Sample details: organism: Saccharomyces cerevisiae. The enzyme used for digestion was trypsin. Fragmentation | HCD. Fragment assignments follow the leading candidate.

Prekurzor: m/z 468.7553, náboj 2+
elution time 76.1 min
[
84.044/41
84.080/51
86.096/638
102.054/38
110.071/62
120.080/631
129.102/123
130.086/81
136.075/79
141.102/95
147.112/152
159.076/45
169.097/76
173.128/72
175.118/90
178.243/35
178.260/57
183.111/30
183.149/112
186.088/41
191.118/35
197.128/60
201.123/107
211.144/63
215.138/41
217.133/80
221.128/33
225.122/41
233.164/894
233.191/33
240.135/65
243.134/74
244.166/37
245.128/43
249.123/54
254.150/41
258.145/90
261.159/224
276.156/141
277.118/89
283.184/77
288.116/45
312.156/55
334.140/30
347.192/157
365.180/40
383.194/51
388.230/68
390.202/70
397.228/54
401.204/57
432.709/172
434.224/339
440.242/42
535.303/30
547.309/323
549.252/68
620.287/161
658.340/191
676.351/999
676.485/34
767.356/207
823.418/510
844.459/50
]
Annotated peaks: imm. E-H2O at 84.044 | imm. K-NH3 at 84.080 | imm. L/I at 86.096 | imm. E at 102.054 | imm. F at 120.080 | y1-H2O at 129.102 | y1-NH3 at 130.086 | y1 at 147.112 | SA internal at 159.076 | IS-CO internal at 173.128 | IS-H2O internal at 183.111 | IS internal at 201.123 | EI-CO internal at 215.138 | EI-H2O internal at 225.122 | a2 at 233.164 | EI internal at 243.134 | FE-CO internal at 249.123 | y2-H2O at 258.145 | b2 at 261.159 | y2 at 276.156 | FE internal at 277.118 | SAE internal at 288.116 | y3 at 347.192 | b3 at 390.202 | EISA internal at 401.204 | y4 at 434.224 | y5 at 547.309 | y6-H2O at 658.340 | y6 at 676.351 | y7 at 823.418
Top hit: LFEISAEK
Reliability: confident, 99%
Mods: none; Calculated mass: 935.4964 Da; Intensity explained: 74%; Cleavages seen: 7 of 7; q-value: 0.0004